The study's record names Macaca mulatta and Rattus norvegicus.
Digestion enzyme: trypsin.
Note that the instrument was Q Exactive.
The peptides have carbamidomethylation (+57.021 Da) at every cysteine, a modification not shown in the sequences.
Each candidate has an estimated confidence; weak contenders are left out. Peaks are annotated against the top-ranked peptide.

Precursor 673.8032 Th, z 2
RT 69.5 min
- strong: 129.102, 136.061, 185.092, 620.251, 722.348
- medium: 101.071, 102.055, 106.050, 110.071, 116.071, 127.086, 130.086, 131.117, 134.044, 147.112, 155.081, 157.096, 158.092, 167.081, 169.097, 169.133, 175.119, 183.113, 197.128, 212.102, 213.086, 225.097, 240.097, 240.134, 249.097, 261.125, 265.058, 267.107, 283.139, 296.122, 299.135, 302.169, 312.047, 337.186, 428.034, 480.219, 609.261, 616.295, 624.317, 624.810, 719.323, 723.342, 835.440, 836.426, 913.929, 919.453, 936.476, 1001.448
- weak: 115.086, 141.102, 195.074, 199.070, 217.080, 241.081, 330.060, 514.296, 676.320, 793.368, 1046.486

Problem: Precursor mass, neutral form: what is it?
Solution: With 1.00728 as the proton mass, (m/z − 1.00728) × 2 = 1345.592 Da.

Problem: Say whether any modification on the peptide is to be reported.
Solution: Yes. Present: phosphorylation on S11.

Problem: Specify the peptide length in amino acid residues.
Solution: It has 12 residues.

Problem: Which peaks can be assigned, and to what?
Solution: 116.071 [y1 +P]; 480.219 [b5]; 609.261 [b6 +E]; 722.348 [b7 +I]; 936.476 [b9 +IT]; 185.092 [y2-H3PO4]; 265.058 [y2-H2O]; 624.810 [parent-H3PO4(2+)]; 101.071 [imm(Q)]; 102.055 [imm(E)]; 110.071 [imm(H)]

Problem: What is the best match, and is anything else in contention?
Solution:
- VDHGAEIITQS[Phospho]P, 0.99

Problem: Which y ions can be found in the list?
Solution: y1.